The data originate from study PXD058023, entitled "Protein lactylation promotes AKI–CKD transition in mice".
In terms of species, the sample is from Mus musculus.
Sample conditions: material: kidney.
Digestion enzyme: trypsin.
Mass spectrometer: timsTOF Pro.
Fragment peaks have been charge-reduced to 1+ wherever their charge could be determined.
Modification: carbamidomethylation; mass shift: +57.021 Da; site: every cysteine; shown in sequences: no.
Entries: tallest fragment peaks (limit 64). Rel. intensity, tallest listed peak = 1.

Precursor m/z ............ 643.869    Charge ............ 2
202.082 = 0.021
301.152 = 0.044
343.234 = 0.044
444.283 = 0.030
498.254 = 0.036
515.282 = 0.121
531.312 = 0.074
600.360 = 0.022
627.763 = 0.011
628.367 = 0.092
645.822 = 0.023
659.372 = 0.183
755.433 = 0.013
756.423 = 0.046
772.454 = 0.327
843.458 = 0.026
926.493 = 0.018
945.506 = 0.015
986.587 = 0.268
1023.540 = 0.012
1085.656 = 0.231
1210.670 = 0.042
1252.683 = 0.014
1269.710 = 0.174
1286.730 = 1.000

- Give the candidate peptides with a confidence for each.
  1. SNVK[hydroxyisobutyryl]IQSTPVK [very likely]

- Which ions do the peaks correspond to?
  202.082 -> b2 | 301.152 -> b3 | 343.234 -> y3 | 444.283 -> y4 | 498.254 -> b4-NH3 | 515.282 -> b4 | 531.312 -> y5 | 600.360 -> y10 2+ | 628.367 -> b5 | 659.372 -> y6 | 755.433 -> y7-NH3 | 756.423 -> b6 | 772.454 -> y7 | 843.458 -> b7 | 926.493 -> b8-H2O | 986.587 -> y8 | 1023.540 -> b9-H2O | 1085.656 -> y9 | 1286.730 -> parent

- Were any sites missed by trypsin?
  Zero.

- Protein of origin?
  Ras-related protein Rab-1A (Rab1a, P62821), residues 188 to 198.

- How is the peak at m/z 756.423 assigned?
  Identity of m/z 756.423: b6 - the first 6 residues (SNVKIQ), charge 1+.